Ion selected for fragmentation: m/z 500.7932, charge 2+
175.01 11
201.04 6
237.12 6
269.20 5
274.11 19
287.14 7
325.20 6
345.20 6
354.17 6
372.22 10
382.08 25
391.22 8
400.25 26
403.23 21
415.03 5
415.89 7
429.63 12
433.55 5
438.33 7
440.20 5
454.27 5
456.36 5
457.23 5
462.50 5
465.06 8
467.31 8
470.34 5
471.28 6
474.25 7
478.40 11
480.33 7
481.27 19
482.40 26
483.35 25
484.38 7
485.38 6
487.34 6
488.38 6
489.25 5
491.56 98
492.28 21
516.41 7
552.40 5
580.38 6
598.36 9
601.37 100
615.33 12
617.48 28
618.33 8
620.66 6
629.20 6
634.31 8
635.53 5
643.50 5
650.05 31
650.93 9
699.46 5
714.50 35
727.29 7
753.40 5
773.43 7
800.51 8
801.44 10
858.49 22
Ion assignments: {"175.01": "y1", "274.11": "y2", "403.23": "y3", "516.41": "y4", "615.33": "y5", "714.50": "y6", "801.44": "y7", "858.49": "y8", "287.14": "b4", "598.36": "b7", "727.29": "b8", "269.20": "b4-H2O", "467.31": "b6-H2O", "580.38": "b7-H2O", "491.56": "precursor-H2O 2+"}
Leading candidate: AAGSVVIEVR [secure]
Chemical formula: C43H77N13O14
Theoretical neutral mass: 999.5713 Da
Bond coverage: 8 of 9
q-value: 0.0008
Observed mass: 999.572 Da

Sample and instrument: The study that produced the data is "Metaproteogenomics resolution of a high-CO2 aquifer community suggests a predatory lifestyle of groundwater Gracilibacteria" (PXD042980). Metaproteogenomics of a high-CO2 cold-water geyser groundwater community enriched in Gracilibacteria, sampled over a 12-day time series. Groundwater was sequentially filtered onto 0.2-µm and 0.1-µm filters; metaproteomes were measured for a time series of 0.2-µm filters, pooled size fractions and a bulk 0.1-µm filter to infer Gracilibacteria lifestyle from expressed proteins. Sample details: organism: groundwater microbial community; material: filtered groundwater biomass; setting: high-CO2 cold-water geyser groundwater; extract: SDS protein extract, in-gel tryptic digest. The proteins were cleaved with trypsin. The spectra come from LTQ Orbitrap Elite, and fragmentation was by CID. Low-resolution MS/MS; allow 0.5 m/z on fragment masses.